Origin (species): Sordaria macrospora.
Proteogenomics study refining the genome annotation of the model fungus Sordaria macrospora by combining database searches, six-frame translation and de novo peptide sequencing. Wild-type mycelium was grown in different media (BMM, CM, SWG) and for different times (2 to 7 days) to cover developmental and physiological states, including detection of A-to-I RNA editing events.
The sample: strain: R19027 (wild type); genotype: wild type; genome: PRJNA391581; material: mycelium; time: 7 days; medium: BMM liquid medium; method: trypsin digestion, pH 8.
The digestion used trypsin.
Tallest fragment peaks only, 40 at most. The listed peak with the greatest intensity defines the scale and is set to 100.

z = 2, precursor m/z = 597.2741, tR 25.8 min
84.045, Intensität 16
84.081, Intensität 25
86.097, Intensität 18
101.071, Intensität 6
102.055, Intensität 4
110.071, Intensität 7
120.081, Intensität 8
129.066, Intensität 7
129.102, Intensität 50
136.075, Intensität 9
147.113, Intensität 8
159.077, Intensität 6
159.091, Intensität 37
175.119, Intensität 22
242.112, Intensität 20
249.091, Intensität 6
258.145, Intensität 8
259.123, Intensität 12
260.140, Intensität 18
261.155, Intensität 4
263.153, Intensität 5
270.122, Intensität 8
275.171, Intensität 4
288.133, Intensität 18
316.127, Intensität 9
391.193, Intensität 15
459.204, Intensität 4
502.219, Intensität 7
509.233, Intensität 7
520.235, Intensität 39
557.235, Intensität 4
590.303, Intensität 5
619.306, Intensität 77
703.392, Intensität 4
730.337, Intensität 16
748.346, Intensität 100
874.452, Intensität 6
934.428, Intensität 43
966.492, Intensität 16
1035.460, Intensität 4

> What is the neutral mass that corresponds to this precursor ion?
Computed: 1192.534 Da. Method: (m/z − 1.00728) × 2.

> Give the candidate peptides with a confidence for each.
ASTWEVETDR
ID confidence: very high, 99%

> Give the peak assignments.
84.05 = imm. E-H2O | 102.06 = imm. E | 159.08 = b2 | 159.09 = imm. W | 175.12 = y1 | 242.11 = b3-H2O | 260.14 = int. TW-CO | 270.12 = int. TW-H2O | 288.13 = int. TW | 316.13 = int. WE | 391.19 = y3 | 459.20 = y7-NH3++ | 502.22 = y4-H2O | 509.23 = y8-H2O++ | 520.24 = y4 | 557.24 = b5-H2O | 619.31 = y5 | 730.34 = y6-H2O | 748.35 = y6 | 934.43 = y7 | 1035.46 = y8